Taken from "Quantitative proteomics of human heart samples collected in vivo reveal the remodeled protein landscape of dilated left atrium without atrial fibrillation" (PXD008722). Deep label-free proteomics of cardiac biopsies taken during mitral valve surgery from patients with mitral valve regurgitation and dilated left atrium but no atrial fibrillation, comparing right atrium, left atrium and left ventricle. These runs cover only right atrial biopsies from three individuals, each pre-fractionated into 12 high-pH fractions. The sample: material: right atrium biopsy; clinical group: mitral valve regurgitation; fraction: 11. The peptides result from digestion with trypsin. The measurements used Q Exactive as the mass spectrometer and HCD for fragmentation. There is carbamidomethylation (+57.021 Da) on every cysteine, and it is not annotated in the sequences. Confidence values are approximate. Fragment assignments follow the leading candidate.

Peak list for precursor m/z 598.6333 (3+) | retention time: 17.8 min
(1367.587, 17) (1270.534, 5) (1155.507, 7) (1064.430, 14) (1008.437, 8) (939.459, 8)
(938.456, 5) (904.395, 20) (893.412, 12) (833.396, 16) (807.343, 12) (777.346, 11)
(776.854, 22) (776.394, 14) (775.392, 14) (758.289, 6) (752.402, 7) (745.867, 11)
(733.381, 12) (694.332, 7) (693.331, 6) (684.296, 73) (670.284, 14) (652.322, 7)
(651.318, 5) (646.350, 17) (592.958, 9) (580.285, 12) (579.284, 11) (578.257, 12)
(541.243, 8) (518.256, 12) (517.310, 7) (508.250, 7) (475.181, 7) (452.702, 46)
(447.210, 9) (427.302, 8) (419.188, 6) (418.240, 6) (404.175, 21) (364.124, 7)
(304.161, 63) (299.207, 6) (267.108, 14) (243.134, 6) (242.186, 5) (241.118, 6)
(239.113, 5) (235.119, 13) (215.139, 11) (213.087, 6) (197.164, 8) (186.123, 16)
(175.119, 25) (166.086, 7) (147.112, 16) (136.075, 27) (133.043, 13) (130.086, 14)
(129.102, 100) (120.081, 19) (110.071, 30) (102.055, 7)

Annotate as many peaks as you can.
imm(E) = 102.055 | imm(F) = 120.081 | imm(C(cam)) = 133.043 | y1 = 175.119 | b2 = 242.186 | b3 = 299.207 | y2 = 304.161 | y3 = 419.188 | b4 = 427.302 | y7++ = 447.210 | int PDFD = 475.181 | y4 = 518.256 | y9++ = 578.257 | precursor-NH3+++ = 592.958 | y5 = 646.350 | y11++ = 684.296 | y6 = 733.381 | b13++ = 745.867 | y13++ = 776.854 | y14++ = 833.396 | y7 = 893.412 | y8 = 1008.437 | y9 = 1155.507 | y10 = 1270.534 | y11 = 1367.587

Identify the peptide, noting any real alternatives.
  KLGKPDFDCSKVDER - 0.99
Probably mixed in: HELQANCYEEVKDR [z=3] - b2 = 267.108 | y3 = 418.240 | b4 = 508.250 | y4 = 517.310 | b5 = 579.284 | b6 = 693.331 | y6 = 775.392 | y7 = 938.456